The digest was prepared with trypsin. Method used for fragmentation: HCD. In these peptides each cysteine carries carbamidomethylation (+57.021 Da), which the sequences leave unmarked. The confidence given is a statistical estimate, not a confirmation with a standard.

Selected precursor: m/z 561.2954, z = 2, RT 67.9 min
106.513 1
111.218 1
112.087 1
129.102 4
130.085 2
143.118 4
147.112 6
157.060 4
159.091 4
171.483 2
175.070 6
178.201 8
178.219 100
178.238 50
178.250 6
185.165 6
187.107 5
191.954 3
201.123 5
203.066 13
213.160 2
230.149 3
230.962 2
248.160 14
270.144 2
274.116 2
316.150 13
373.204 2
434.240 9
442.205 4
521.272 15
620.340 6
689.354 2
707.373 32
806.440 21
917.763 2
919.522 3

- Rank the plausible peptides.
  SDIVSVSWTK
Posterior probability: 0.99

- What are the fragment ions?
  129.102 [y1-H2O+], 130.085 [y1-NH3+], 147.112 [y1+], 159.091 [imm. W], 175.070 [a2+], 185.165 [internal-IV-CO], 187.107 [internal-VS], 203.066 [b2+], 213.160 [internal-IV], 230.149 [y2-H2O+], 248.160 [y2+], 316.150 [b3+], 434.240 [y3+], 521.272 [y4+], 620.340 [y5+], 689.354 [y6-H2O+], 707.373 [y6+], 806.440 [y7+], 919.522 [y8+]

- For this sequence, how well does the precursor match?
  The calculated value is m/z 561.2955, and the resulting error is -0.2 ppm.